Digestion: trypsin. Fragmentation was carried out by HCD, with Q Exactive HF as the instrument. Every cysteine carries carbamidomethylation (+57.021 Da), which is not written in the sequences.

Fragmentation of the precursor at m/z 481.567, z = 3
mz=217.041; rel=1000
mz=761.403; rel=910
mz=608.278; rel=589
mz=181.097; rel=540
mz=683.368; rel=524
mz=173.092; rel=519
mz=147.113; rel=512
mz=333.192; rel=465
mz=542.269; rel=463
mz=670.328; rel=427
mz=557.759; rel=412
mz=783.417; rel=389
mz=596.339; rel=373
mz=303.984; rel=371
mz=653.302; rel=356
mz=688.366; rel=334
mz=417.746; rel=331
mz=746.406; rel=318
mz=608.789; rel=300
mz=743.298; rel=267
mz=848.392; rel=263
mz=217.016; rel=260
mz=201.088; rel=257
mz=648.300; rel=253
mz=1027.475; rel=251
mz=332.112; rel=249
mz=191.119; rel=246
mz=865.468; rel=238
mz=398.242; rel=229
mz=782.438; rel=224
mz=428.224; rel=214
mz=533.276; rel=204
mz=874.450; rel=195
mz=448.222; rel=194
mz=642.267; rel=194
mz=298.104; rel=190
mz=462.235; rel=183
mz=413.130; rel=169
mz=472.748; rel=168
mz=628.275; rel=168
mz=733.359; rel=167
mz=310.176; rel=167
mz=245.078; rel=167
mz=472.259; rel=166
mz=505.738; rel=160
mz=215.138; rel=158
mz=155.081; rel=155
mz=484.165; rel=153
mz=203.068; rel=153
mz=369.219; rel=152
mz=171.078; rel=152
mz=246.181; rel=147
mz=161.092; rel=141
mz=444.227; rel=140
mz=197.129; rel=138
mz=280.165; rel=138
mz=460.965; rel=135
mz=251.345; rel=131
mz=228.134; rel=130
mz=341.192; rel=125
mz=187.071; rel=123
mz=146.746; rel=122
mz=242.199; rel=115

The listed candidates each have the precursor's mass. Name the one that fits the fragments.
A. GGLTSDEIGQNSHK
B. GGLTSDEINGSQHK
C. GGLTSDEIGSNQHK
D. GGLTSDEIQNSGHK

Option D. b and y ions matched in the spectrum: 7 for A, 7 for B, 7 for C and 10 for D.

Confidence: confident
Peak labels:
608.278 y11++
147.113 y1+
542.269 y5+
670.328 y6+
557.759 y10++
783.417 y7+
653.302 y6-NH3+
1027.475 y9+
428.224 y4+
448.222 y8-NH3++
642.267 b7-H2O+
505.738 y9-NH3++
228.134 b3+
341.192 y3+